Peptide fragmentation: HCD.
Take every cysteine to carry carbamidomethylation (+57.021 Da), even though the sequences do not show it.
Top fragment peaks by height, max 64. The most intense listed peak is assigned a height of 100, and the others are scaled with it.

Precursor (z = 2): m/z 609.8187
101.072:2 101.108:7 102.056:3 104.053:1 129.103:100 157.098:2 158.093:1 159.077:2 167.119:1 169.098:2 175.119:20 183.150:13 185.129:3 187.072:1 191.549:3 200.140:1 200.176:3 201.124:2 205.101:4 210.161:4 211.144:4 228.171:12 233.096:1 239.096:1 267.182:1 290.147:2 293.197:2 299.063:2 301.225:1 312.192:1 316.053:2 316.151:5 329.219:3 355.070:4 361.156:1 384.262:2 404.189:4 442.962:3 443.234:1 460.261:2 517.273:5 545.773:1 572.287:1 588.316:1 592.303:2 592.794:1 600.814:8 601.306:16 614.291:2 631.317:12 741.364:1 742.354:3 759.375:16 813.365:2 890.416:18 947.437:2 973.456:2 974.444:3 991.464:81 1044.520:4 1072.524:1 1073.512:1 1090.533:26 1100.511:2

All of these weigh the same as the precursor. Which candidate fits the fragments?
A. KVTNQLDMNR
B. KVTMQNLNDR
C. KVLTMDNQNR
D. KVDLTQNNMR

Answer: B (KVTMQNLNDR). Looking at matched b and y ions, we get 8 for A, 15 for B, 6 for C and 6 for D.

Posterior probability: 0.99
Assignments: 991.464 -> y8, 1090.533 -> y9, 175.119 -> y1, 890.416 -> y7, 759.375 -> y6, 601.306 -> precursor-17^2, 228.171 -> b2, 631.317 -> y5, 600.814 -> precursor-18^2, 101.108 -> a1, 517.273 -> y4, 210.161 -> b2-18, 404.189 -> y3, 211.144 -> b2-17, 1044.520 -> b9, 205.101 -> int TM-28, 329.219 -> b3, 974.444 -> y8-17, 200.176 -> a2, 742.354 -> y6-17, 460.261 -> b4, 973.456 -> y8-18, 614.291 -> y5-17, 290.147 -> y2, 201.124 -> int VT, 101.072 -> imm Q, 588.316 -> b5, 233.096 -> int TM, 312.192 -> b3-17, 1072.524 -> y9-18, 545.773 -> y9^2, 741.364 -> y6-18, 1073.512 -> y9-17, 361.156 -> int TMQ, 443.234 -> b4-17, 104.053 -> imm M, 158.093 -> y1-17, 301.225 -> a3